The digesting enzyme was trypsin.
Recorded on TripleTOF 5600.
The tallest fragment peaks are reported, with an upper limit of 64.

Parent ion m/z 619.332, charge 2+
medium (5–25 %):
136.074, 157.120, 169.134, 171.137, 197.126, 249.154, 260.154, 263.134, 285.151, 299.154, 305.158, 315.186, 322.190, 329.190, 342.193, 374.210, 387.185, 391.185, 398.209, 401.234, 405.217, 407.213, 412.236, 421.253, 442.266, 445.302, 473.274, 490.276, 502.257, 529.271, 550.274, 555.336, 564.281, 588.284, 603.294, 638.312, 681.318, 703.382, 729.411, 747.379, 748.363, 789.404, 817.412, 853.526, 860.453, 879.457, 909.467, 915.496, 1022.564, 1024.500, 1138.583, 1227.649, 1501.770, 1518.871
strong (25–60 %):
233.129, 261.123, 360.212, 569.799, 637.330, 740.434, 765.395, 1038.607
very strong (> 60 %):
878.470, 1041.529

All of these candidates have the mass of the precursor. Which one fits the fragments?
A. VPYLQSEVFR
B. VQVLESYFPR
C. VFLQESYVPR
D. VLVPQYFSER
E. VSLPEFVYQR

Answer: A
Matched fragment ions of the b and y series: 11 for A, 2 for B, 2 for C, 2 for D and 2 for E.

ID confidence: 99%
Ions assigned: imm(Y) = 136.074, a2 = 169.134, b2 = 197.126, internal PY-CO = 233.129, internal PY = 261.123, y2-NH3 = 305.158, y2 = 322.190, y3 = 421.253, b4 = 473.274, y9(2+) = 569.799, y5 = 637.330, y6-H2O = 747.379, y6-NH3 = 748.363, y6 = 765.395, b7 = 817.412, y7-H2O = 860.453, y7 = 878.470, y8-NH3 = 1024.500, y8 = 1041.529, y9 = 1138.583